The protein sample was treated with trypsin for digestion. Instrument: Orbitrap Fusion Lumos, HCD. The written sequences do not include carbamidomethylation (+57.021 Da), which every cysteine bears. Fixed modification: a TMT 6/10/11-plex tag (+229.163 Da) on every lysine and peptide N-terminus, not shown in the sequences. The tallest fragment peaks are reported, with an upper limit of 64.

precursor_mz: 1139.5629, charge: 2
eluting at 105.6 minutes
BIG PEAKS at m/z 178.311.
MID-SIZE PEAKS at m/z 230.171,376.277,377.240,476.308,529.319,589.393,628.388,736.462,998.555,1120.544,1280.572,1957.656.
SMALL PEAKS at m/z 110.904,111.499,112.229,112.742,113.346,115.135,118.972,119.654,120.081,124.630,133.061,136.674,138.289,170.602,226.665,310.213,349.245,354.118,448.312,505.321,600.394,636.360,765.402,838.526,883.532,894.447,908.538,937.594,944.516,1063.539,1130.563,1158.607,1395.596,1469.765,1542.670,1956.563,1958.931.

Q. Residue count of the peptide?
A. The peptide is 14 residues long.

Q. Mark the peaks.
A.
m/z 120.081: immonium F
m/z 230.171: whole tag
m/z 349.245: a(1)
m/z 376.277: y(1)
m/z 377.240: b(1)
m/z 448.312: a(2)
m/z 476.308: b(2)
m/z 505.321: y(2)
m/z 589.393: b(3)
m/z 636.360: y(3)
m/z 736.462: b(4)
m/z 765.402: y(4)
m/z 883.532: b(5)
m/z 894.447: y(5)
m/z 998.555: b(6)
m/z 1120.544: y(7)
m/z 1130.563: p-H2O^2+
m/z 1280.572: y(8)
m/z 1395.596: y(9)
m/z 1542.670: y(10)

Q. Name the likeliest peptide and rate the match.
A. FVLFFDCPEEEMEK
How sure: high, 99%
Lower-ranked matches: -

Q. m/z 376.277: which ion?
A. At m/z 376.277: y(1), corresponding to the last residue (K), charge 1+.

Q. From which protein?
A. UMP-CMP kinase 3 (UMK3, O04905), residues 119 to 132; it is shared, with other genes numbering 3.

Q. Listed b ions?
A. b1, b2, b3, b4, b5 and b6.